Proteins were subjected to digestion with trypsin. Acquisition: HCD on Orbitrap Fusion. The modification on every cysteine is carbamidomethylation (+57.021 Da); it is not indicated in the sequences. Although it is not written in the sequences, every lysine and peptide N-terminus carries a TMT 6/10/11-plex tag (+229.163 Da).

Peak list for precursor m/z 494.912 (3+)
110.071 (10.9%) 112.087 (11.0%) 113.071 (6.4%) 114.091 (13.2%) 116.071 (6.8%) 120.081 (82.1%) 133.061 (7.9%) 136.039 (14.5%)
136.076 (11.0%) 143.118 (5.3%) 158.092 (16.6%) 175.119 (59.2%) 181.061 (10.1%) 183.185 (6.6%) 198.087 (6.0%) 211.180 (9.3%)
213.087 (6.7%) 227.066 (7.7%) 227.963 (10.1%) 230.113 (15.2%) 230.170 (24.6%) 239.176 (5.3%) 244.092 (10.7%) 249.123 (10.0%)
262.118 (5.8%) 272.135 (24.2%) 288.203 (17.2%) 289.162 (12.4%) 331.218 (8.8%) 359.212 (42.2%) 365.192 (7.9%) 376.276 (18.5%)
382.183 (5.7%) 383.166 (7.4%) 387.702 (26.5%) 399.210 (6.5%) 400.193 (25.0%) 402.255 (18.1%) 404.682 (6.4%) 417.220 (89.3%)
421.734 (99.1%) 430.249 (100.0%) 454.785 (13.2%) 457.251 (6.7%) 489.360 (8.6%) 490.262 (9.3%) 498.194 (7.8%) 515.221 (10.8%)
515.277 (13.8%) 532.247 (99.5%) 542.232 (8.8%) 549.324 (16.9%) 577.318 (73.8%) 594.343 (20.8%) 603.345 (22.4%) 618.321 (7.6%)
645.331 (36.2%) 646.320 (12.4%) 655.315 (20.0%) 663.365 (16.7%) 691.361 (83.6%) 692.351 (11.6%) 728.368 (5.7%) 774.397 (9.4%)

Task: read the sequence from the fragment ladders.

The precursor's neutral mass is 1481.714 Da, given m/z 494.912 and charge 3+.

Starting from water plus a proton (19.018), the y series reads from the C-terminus:
y1 175.119: +156.101 = R
y2 289.162: +114.043 = N
y3 417.220: +128.058 = Q
y4 532.247: +115.027 = D
y5 645.331: +113.084 = L/I
Remainder from the last y ion to MH+: 837.39 = a stretch that the mass alone does not identify

For the b series, read from the N-terminus and start from a proton (1.007):
b1 359.212: +358.205 = E with the terminal +229.16
b2 430.249: +71.037 = A
b3 577.318: +147.069 = F
b4 691.361: +114.043 = N

Joining the ladders at b 691.361 and y 645.331: 147.04 = M(+15.99)

The matching peptide is EAFNM(+15.99)IDQNR; 1481.714 Da is its calculated mass. The ladders do not distinguish L from I.

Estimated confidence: 0.99
Peak labels:
430.249  b2
532.247  y4
417.220  y3
691.361  b4
120.081  imm F
577.318  b3
175.119  y1
359.212  b1
645.331  y5
400.193  y3-NH3
230.170  intact tag
272.135  y2-NH3
402.255  a2
549.324  a3
663.365  a4
158.092  y1-NH3
289.162  y2
112.087  imm R-NH3
515.221  y4-NH3
244.092  int. DQ
774.397  b5-CH4SO
331.218  a1
399.210  y3-H2O
262.118  int. FN
728.368  y6-CH4SO